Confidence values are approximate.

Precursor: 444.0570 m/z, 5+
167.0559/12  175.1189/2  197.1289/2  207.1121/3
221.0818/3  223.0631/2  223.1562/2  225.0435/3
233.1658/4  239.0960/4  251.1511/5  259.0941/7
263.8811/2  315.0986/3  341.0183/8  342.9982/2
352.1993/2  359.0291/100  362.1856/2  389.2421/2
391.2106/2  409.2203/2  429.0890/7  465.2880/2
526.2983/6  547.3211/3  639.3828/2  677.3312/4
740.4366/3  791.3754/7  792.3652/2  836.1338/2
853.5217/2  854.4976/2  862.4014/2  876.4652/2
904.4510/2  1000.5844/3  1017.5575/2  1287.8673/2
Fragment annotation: 389.2421 y3 +LEK, 526.2983 y4 +H, 639.3828 y5 +I, 740.4366 y6 +T, 853.5217 y7 +L, 1000.5844 y8 +F, 391.2106 b3 +AYR, 862.4014 b7, 207.1121 a2
Best match: AYRLEDNIIKFLTIHLEK
Estimated confidence: 0.90
Modifications: none
Theoretical neutral mass: 2215.2365 Da
Mass error: +5.5 ppm
Intensity explained: 11%
Bonds covered: 8 of 17
Residues whose order the peaks leave open: A1-R3, L4-N7, I8-K10, L16-K18

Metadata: The sample material stems from Nitrospira moscoviensis. The digestion used trypsin. Instrument for these spectra: Q Exactive.